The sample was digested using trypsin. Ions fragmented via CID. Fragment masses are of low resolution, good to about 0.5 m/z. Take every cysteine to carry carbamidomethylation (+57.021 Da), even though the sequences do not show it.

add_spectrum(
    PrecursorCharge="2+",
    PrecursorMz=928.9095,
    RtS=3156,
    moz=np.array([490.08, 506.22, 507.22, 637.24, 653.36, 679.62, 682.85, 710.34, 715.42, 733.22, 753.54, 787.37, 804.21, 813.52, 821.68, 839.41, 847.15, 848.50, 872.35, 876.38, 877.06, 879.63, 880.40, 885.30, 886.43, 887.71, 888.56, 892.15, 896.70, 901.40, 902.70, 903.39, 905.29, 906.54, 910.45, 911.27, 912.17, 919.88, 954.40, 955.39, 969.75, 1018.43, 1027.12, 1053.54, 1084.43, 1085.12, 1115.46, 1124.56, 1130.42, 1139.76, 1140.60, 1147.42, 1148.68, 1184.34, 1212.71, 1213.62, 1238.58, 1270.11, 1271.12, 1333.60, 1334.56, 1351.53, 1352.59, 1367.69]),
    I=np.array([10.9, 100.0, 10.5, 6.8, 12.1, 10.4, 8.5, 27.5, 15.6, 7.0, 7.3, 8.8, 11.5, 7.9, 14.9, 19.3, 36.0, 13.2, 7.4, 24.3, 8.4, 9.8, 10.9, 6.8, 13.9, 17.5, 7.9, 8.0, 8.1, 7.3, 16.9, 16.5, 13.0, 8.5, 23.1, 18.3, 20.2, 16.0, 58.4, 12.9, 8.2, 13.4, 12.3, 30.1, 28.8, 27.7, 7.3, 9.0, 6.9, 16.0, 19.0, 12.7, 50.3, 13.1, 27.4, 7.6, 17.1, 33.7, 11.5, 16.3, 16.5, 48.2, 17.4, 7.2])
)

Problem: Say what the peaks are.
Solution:
506.22  y4+
653.36  y5+ +F
710.34  y6+ +G
839.41  y7+ +E
954.40  y8+ +D
1053.54  y9+ +V
1124.56  y10+ +A
1238.58  y11+ +N
1367.69  y12+ +E
872.35  y15++ +TCD
490.08  b4+
733.22  b6+ +EN
804.21  b7+ +A
903.39  b8+ +V
1018.43  b9+ +D
1147.42  b10+ +E
1351.53  b12+ +GF
787.37  b7-NH3+
885.30  b8-H2O+
886.43  b8-NH3+
1130.42  b10-NH3+
1333.60  b12-H2O+
1334.56  b12-NH3+
919.88  parent-H2O++
507.22  y4+ isotope
955.39  y8+ isotope
1352.59  b12+ isotope

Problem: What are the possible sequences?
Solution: ITCDENAVDEGFPYAR
Est. probability: 99%